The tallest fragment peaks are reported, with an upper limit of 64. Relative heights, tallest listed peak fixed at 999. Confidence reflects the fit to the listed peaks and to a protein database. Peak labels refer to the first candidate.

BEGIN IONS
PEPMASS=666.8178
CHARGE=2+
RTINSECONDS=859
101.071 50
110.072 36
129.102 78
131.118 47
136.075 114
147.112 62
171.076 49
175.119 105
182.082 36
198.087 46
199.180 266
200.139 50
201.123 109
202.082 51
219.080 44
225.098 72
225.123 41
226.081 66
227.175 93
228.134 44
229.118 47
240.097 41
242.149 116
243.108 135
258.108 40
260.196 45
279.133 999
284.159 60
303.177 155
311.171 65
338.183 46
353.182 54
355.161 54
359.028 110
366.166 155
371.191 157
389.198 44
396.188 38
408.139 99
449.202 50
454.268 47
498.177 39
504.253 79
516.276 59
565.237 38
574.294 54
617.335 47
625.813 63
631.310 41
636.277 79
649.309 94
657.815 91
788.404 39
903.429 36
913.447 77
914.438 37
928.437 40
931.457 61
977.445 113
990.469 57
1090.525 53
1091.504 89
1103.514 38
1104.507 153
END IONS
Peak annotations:
303.177	y(2)
243.108	b(2)
977.445	y(9)
175.119	y(1)
657.815	prec-H2O(2+)
636.277	y(5)
913.447	y(9)-CH4SO
225.098	b(2)-H2O
226.081	b(2)-NH3
1090.525	y(10)
101.071	a(1)
338.183	b(3)-H2O
565.237	y(4)
396.188	b(4)-NH3
Best hit: QNIGGNLAM[+15.9949]DQR
Confidence: confident
Modified residues: oxidation on M9 | Molecular formula: C52H89N19O20S | Precursor mass error: -3.1 ppm | Share of listed intensity explained: 20%

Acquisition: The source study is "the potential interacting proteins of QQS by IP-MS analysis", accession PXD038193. Source organism: Arabidopsis thaliana. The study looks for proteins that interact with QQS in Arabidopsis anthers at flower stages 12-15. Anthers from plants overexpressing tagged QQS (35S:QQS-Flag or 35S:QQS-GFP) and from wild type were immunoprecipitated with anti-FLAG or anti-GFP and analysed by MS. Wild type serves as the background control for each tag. Proteolysis was carried out with trypsin. MS2 spectra: HCD, acquired on LTQ.